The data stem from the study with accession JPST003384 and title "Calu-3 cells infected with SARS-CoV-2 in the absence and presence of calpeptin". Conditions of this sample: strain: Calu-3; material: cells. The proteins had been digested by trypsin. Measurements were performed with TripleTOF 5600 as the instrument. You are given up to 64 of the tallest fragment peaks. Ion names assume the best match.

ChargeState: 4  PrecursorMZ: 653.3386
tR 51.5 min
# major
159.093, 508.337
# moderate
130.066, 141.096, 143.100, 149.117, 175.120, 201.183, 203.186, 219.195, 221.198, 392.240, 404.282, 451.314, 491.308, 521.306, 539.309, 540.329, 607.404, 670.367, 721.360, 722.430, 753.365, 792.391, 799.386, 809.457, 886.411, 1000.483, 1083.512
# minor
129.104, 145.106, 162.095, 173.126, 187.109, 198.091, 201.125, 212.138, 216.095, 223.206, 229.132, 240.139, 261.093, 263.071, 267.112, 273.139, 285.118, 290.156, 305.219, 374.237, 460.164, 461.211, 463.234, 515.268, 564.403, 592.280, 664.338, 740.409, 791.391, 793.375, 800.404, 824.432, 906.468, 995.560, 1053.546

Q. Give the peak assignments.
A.
  451.314 y1
  508.337 y2
  607.404 y3
  722.430 y4
  809.457 y5
  995.560 y6
  906.468 y15++
  392.240 b1
  539.309 b2
  670.367 b3
  799.386 b4
  886.411 b5
  1000.483 b7
  491.308 y2-NH3
  521.306 b2-H2O
  1083.512 b8-H2O
  216.095 internal-TN
  159.093 immonium W

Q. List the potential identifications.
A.
1. (itraq8)-SFMESGGTVLSTNWSDVGK(itraq8) (high)

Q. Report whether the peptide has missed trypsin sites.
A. Zero missed sites.